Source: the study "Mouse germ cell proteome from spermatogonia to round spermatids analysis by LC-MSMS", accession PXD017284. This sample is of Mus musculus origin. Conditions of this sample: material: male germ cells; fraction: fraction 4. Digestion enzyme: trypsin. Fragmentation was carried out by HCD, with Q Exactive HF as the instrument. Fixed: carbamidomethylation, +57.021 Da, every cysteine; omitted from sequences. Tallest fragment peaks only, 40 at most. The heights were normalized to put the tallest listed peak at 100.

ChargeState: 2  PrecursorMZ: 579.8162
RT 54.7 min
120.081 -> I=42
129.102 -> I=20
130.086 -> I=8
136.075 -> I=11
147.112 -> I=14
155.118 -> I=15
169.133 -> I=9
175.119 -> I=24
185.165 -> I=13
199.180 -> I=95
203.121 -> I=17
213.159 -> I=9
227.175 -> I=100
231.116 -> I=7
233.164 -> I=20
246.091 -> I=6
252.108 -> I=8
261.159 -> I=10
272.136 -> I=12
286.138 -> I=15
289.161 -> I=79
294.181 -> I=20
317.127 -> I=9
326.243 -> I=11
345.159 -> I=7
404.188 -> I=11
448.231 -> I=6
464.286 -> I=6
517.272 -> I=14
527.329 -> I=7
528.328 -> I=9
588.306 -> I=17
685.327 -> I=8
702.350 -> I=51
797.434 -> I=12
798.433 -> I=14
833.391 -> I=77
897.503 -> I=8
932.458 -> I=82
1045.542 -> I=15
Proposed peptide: ILVMNALDNR, 0.99
Modified residues: none
Molecular formula: C49H87N15O15S
Bonds covered: 9 of 9
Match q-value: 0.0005
Source protein: SUMO-activating enzyme subunit 2 (Uba2, Q9Z1F9)
Residues: 110-119
Species: Mus musculus
Precursor neutral mass: 1157.618 Da
Peptide ends: one end was not made by the enzyme
Residues the ladder does not order: none
Assigned peaks: 175.119 [y1] | 289.161 [y2] | 404.188 [y3] | 517.272 [y4] | 588.306 [y5] | 702.350 [y6] | 833.391 [y7] | 932.458 [y8] | 1045.542 [y9] | 227.175 [b2] | 326.243 [b3] | 272.136 [y2-NH3] | 685.327 [y6-NH3] | 199.180 [a2] | 185.165 [internal LV-CO] | 203.121 [internal VM-CO] | 213.159 [internal LV] | 231.116 [internal VM] | 246.091 [internal MN] | 317.127 [internal MNA] | 345.159 [internal VMN]